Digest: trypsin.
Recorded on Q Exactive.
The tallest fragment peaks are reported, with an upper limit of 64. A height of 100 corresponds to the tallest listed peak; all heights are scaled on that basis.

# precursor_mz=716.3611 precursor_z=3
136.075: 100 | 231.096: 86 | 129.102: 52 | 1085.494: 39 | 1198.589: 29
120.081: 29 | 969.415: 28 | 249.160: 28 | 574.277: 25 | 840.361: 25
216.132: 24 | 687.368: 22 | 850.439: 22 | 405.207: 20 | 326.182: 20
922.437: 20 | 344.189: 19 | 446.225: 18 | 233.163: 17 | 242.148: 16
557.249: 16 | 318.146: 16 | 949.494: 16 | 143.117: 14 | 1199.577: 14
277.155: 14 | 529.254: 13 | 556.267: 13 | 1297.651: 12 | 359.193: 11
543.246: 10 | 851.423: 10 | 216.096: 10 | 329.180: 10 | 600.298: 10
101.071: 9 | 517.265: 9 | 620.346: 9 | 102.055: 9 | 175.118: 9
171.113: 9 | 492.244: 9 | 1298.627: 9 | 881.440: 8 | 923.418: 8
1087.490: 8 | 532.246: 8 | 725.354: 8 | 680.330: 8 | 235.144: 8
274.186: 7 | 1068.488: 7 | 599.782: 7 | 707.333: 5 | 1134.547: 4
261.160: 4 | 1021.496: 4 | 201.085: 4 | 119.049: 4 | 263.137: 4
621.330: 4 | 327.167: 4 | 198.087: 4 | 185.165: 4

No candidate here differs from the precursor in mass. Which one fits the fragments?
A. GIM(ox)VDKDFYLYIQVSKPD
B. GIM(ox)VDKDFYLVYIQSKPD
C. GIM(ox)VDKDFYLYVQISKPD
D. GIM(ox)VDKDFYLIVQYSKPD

B, i.e. GIM(ox)VDKDFYLVYIQSKPD. Compare the matched b and y ions: 12 for A, 17 for B, 14 for C and 12 for D.

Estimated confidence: 99%
Matched peaks:
Q immonium	101.071
F immonium	120.081
Y immonium	136.075
a2	143.117
b2	171.113
internal-QS-H2O	198.087
internal-QS	216.096
internal-SK	216.132
y2	231.096
internal-VY-CO	235.144
internal-IQ	242.148
internal-YL-CO	249.160
internal-VY	263.137
internal-YL	277.155
b3	318.146
internal-IQS	329.180
y6 2+	344.189
y3	359.193
y4	446.225
internal-YIQS	492.244
b5	532.246
b9 2+	543.246
y5-H2O	556.267
y5-NH3	557.249
y5	574.277
y6	687.368
y7	850.439
b14 2+	851.423
b8	922.437
y8	949.494
b9-CH4SO	1021.496
b9-NH3	1068.488
b9	1085.494
b10	1198.589
b11	1297.651